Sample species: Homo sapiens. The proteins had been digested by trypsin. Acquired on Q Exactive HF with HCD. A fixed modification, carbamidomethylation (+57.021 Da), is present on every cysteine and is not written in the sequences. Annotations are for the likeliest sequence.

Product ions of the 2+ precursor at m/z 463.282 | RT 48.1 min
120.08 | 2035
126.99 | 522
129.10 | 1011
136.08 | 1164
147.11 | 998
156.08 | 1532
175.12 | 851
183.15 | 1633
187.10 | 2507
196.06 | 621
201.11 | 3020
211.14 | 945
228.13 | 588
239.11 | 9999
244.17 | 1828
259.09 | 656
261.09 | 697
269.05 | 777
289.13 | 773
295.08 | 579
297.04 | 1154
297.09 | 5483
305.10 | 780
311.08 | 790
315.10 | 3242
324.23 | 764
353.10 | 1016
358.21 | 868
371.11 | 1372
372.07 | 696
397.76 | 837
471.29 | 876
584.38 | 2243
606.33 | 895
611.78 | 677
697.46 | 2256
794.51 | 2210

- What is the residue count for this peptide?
  It has 8 residues.

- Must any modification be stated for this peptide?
  No.

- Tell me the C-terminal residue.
  Lysine, i.e. K.

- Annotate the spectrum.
  147.11 -> y1+; 244.17 -> y2+; 358.21 -> y3+; 471.29 -> y4+; 584.38 -> y5+; 697.46 -> y6+; 794.51 -> y7+; 397.76 -> y7++; 129.10 -> y1-H2O+; 324.23 -> PLL internal

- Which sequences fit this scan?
  MPLLLNPK 0.99

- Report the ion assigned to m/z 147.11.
  The peak at m/z 147.11 is y1+: the last residue (K), charge 1+.